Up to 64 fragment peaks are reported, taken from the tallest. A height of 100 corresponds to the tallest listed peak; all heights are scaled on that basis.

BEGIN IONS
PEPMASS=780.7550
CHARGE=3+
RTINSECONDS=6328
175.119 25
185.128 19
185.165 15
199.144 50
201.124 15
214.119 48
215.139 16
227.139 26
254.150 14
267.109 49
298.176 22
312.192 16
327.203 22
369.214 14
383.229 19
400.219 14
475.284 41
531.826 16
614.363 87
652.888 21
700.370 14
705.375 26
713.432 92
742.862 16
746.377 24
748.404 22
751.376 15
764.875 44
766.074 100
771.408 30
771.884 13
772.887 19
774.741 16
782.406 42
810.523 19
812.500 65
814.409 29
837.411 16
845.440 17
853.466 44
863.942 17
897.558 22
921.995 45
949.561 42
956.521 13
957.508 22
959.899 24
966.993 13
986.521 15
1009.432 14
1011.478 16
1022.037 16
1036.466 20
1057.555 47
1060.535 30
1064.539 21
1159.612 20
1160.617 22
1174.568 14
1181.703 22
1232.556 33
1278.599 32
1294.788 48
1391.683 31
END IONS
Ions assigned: no assignments
Interpretation: no peptide assigned
Observed mass: 2339.243 Da

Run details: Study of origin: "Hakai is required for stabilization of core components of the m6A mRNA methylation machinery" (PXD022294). The sample analysed here came from Drosophila melanogaster. Recorded for this sample: strain: S2R+; material: cells; silac mix: Hakai knockdown (heavy) vs lacZ control knockdown (light), forward. Digestion enzyme: trypsin. Fragmentation was carried out by HCD, with Q Exactive Plus as the instrument.